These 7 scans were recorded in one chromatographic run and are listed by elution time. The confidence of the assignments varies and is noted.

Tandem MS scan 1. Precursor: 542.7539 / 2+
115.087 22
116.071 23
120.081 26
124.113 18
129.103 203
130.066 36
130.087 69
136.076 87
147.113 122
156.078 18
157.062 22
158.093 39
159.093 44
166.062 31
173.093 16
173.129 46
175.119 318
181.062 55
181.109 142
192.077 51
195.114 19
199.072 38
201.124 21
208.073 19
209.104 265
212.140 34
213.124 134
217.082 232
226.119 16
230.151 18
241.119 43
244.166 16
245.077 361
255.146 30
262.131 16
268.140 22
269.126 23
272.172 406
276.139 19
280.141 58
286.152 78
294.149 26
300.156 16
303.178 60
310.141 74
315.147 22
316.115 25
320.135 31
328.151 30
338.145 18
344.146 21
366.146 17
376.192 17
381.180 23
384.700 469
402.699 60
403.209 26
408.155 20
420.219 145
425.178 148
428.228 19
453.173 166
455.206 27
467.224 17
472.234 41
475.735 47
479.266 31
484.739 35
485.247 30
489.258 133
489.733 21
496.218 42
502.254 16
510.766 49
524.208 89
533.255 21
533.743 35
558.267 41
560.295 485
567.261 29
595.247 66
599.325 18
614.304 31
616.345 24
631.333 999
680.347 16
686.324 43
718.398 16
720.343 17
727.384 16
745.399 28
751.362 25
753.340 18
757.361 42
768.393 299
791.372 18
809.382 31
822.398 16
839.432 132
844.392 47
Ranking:
- DEAHAAWQR selected as M+1 (99%)
Cleavages seen: 8 of 8 | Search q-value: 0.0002
Explained peaks:
- 175.12: y1
- 303.18: y2
- 489.26: y3
- 560.30: y4
- 631.33: y5
- 768.39: y6
- 384.70: y6^2+
- 839.43: y7
- 420.22: y7^2+
- 484.74: y8^2+
- 245.08: b2
- 316.12: b3
- 453.17: b4
- 524.21: b5
- 595.25: b6
- 158.09: y1-17
- 286.15: y2-17
- 472.23: y3-17
- 614.30: y5-17
- 751.36: y6-17
- 822.40: y7-17
- 475.74: y8-18^2+
- 217.08: a2
- 425.18: a4
- 496.22: a5
- 533.74: parent-17^2+
- 181.11: internal AH-28
- 209.10: internal AH
- 280.14: internal AHA
- 315.15: internal WQ
- 320.14: internal EAH-18
- 338.15: internal EAH
- 159.09: imm(W)

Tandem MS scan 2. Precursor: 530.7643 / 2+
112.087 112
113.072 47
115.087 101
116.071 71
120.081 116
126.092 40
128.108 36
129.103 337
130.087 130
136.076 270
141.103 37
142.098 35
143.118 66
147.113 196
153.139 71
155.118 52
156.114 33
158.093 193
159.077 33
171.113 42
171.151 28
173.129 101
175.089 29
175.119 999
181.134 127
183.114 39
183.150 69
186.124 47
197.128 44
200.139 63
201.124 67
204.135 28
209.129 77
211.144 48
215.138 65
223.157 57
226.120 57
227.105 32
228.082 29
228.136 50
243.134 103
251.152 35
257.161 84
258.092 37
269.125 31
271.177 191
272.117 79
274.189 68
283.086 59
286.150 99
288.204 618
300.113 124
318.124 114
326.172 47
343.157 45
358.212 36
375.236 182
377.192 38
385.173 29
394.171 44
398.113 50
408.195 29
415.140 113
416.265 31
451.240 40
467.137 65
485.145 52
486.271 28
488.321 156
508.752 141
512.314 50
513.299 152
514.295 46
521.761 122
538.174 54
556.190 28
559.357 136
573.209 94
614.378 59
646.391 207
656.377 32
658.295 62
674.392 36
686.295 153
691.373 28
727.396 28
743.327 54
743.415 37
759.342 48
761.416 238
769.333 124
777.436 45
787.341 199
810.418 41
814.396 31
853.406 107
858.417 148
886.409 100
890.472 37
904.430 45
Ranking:
- C[Pyro-carbamidomethyl]RDSALTVR (75%)
Explained peaks:
- 175.12: y1
- 274.19: y2
- 375.24: y3
- 488.32: y4
- 559.36: y5
- 646.39: y6
- 761.42: y7
- 300.11: b2
- 415.14: b3
- 573.21: b5
- 686.30: b6
- 787.34: b7
- 394.17: b7^2+
- 886.41: b8
- 158.09: y1-17
- 257.16: y2-17
- 358.21: y3-17
- 271.18: y5-18^2+
- 283.09: b2-17
- 398.11: b3-17
- 485.15: b4-17
- 769.33: b7-18
- 385.17: b7-18^2+
- 272.12: a2
- 658.30: a6
- 759.34: a7
- 858.42: a8
- 521.76: parent-18^2+
- 159.08: internal SA
- 173.13: internal TV-28
- 183.11: internal TV-18
- 197.13: internal LT-18
- 201.12: internal TV
- 215.14: internal LT
- 112.09: imm(R-17)

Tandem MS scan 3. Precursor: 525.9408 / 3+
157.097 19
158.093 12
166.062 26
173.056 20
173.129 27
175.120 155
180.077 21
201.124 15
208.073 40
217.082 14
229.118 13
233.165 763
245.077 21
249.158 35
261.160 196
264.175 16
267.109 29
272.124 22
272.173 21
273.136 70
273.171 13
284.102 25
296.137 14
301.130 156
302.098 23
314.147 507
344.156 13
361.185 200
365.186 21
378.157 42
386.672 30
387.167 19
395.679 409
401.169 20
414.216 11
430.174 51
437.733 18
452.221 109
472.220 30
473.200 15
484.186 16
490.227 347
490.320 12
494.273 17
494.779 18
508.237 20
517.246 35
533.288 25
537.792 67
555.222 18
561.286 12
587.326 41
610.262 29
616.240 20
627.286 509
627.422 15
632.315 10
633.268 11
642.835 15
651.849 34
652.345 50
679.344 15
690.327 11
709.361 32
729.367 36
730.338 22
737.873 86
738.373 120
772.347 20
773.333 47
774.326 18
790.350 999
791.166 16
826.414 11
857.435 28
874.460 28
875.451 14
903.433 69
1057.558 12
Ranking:
- VGDEVSISMEVRPR selected as M+2 (90%)
Cleavages seen: 10 of 13 | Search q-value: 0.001 | Protein match: Laminin subunit alpha (A0A8R2LYW9) | Residues: 3534-3547
Explained peaks:
- 175.12: y1
- 272.17: y2
- 264.18: y4^2+
- 874.46: y7
- 437.73: y7^2+
- 494.27: y8^2+
- 537.79: y9^2+
- 587.33: y10^2+
- 651.85: y11^2+
- 709.36: y12^2+
- 737.87: y13^2+
- 157.10: b2
- 272.12: b3
- 401.17: b4
- 158.09: y1-17
- 857.44: y7-17
- 1057.56: y9-17
- 494.78: y8^2+ iso1
- 652.35: y11^2+ iso1
- 738.37: y13^2+ iso1

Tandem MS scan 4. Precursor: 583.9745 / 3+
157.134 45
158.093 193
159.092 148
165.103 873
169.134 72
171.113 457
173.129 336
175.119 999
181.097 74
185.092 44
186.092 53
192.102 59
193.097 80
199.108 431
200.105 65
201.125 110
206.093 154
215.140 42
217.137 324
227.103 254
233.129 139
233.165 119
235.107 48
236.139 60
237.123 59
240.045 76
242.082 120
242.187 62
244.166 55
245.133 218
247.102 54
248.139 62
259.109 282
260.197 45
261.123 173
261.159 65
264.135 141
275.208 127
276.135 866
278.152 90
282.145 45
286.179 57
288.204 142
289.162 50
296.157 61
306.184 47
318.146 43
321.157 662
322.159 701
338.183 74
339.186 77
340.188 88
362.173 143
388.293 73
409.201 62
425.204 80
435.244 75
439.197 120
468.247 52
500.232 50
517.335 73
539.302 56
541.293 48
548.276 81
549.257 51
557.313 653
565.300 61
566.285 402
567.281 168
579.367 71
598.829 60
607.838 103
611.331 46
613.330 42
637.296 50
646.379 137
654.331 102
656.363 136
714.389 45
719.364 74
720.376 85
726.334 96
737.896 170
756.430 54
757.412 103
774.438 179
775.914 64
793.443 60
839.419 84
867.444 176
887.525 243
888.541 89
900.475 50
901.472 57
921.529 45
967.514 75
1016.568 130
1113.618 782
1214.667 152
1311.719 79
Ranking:
- FQYPTPELQEELKK (99%)
Cleavages seen: 11 of 13 | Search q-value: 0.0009 | Cleavage: one end was not made by the enzyme
Explained peaks:
- 275.21: y2
- 388.29: y3
- 517.34: y4
- 646.38: y5
- 774.44: y6
- 887.53: y7
- 1016.57: y8
- 1113.62: y9
- 557.31: y9^2+
- 1214.67: y10
- 607.84: y10^2+
- 1311.72: y11
- 656.36: y11^2+
- 737.90: y12^2+
- 276.14: b2
- 439.20: b3
- 637.30: b5
- 756.43: y6-18
- 757.41: y6-17
- 598.83: y10-18^2+
- 259.11: b2-17
- 248.14: a2
- 340.19: internal PEL
- 362.17: internal YPT
- 425.20: internal PTPE
- 468.25: internal PELQ
- 726.33: internal PELQEE

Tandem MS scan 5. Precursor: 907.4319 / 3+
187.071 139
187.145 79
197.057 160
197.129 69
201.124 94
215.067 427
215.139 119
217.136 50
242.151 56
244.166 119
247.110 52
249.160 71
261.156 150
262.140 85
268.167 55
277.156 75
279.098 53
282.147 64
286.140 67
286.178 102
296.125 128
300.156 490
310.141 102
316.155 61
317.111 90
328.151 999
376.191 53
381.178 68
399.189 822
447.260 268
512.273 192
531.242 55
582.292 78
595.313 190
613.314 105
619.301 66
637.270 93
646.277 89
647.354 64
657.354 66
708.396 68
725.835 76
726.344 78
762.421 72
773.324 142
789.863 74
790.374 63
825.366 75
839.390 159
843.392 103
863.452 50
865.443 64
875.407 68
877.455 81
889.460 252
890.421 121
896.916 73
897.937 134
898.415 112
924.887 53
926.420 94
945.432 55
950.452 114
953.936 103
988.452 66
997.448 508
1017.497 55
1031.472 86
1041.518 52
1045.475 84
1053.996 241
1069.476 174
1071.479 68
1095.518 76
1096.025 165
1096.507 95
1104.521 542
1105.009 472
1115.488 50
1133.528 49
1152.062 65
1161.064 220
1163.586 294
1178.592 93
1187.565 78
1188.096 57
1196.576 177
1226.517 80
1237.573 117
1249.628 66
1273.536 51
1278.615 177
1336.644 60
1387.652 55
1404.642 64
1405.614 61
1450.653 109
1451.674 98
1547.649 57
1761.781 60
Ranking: none found

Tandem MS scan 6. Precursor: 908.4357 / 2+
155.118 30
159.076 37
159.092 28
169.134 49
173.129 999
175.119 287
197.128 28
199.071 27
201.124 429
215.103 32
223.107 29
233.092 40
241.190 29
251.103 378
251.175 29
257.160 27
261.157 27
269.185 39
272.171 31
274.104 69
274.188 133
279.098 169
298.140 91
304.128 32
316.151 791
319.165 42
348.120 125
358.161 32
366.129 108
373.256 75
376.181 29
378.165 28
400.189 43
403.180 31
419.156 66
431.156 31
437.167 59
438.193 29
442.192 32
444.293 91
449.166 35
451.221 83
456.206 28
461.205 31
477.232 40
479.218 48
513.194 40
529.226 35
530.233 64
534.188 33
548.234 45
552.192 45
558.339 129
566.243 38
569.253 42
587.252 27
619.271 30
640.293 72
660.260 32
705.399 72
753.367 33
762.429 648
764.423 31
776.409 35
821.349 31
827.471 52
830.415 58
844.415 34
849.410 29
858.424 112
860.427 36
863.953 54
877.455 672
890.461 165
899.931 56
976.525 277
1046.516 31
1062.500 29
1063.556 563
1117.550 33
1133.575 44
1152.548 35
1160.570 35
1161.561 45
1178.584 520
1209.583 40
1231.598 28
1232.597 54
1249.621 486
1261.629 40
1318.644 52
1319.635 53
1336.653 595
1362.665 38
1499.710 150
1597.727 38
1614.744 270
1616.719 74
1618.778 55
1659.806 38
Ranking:
- TVDYSADSVN[Deamidated]GFNAVVR selected as M+1 (90%)
Cleavages seen: 15 of 16 | Protein match: Putative cuticle protein (BmorCPR70, C0H6R2) | Residues: 86-102
Explained peaks:
- 175.12: y1
- 274.19: y2
- 373.26: y3
- 444.29: y4
- 558.34: y5
- 705.40: y6
- 762.43: y7
- 877.46: y8
- 976.53: y9
- 1063.56: y10
- 1178.58: y11
- 1249.62: y12
- 1336.65: y13
- 1499.71: y14
- 1614.74: y15
- 201.12: b2
- 316.15: b3
- 479.22: b4
- 566.24: b5
- 257.16: y2-17
- 860.43: y8-17
- 1160.57: y11-18
- 1161.56: y11-17
- 1232.60: y12-17
- 1318.64: y13-18
- 1319.64: y13-17
- 1597.73: y15-17
- 298.14: b3-18
- 461.21: b4-18
- 548.23: b5-18
- 619.27: b6-18
- 173.13: a2
- 451.22: a4
- 159.08: internal SA
- 215.10: internal VD
- 223.11: internal YS-28
- 233.09: internal YS-18
- 251.10: internal YS
- 274.10: internal SAD
- 279.10: internal DY
- 348.12: internal DYS-18
- 366.13: internal DYS
- 378.17: internal VDY
- 437.17: internal DYSA

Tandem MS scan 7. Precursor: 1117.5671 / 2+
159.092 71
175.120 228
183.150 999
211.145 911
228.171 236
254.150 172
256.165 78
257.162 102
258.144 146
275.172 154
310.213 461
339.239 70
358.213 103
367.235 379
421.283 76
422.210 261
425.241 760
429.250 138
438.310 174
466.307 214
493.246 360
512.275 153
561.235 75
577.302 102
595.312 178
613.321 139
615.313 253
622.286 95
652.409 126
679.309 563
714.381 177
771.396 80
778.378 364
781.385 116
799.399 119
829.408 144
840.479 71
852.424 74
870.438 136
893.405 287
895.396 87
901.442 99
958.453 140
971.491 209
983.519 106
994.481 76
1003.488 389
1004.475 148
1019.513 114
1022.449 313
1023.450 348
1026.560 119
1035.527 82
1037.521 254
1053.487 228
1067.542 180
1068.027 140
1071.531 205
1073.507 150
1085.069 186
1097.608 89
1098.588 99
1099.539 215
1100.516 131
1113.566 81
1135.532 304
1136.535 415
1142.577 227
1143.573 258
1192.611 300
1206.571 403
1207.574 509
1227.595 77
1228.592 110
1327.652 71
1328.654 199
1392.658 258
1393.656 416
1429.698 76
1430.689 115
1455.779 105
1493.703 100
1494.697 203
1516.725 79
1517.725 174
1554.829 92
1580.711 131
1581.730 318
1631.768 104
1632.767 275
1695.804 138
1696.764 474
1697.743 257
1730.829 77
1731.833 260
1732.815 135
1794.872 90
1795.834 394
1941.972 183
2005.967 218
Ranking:
- VKPIVDSTWALEDVGEAM[Oxidation]QK selected as M+2 (99%)
Cleavages seen: 15 of 19 | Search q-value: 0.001 | Protein match: Enoyl reductase (ER) domain-containing protein (100101183, A0A8R2C9J6) | Residues: 356-375
Explained peaks:
- 275.17: y2
- 422.21: y3
- 493.25: y4
- 622.29: y5
- 679.31: y6
- 778.38: y7
- 893.41: y8
- 1022.45: y9
- 1135.53: y10
- 1206.57: y11
- 1392.66: y12
- 1493.70: y13
- 1580.71: y14
- 228.17: b2
- 438.31: b4
- 652.41: b6
- 840.48: b8
- 1026.56: b9
- 1097.61: b10
- 870.44: b16^2+
- 257.16: y2-18
- 258.14: y2-17
- 429.25: y4-64
- 615.31: y6-64
- 714.38: y7-64
- 829.41: y8-64
- 958.45: y9-64
- 1071.53: y10-64
- 1142.58: y11-64
- 1328.65: y12-64
- 1429.70: y13-64
- 1516.73: y14-64
- 1631.77: y15-64
- 1730.83: y16-64
- 994.48: y18-17^2+
- 211.15: b2-17
- 421.28: b4-17
- 310.21: internal PIV
- 339.24: internal KPI
- 425.24: internal PIVD
- 512.28: internal PIVDS
- 613.32: internal PIVDST
- 159.09: imm(W)
- 1023.45: y9 iso1
- 1136.54: y10 iso1
- 1143.57: y11-64 iso1
- 1207.57: y11 iso1
- 1393.66: y12 iso1
- 1430.69: y13-64 iso1
- 1494.70: y13 iso1
- 1517.73: y14-64 iso1
- 1632.77: y15-64 iso1
- 1731.83: y16-64 iso1

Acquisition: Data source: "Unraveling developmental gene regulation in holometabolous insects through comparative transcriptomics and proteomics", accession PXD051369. The sample derives from Bombyx mori. Cleavage enzyme: trypsin. Instrument: Orbitrap Exploris 480, HCD.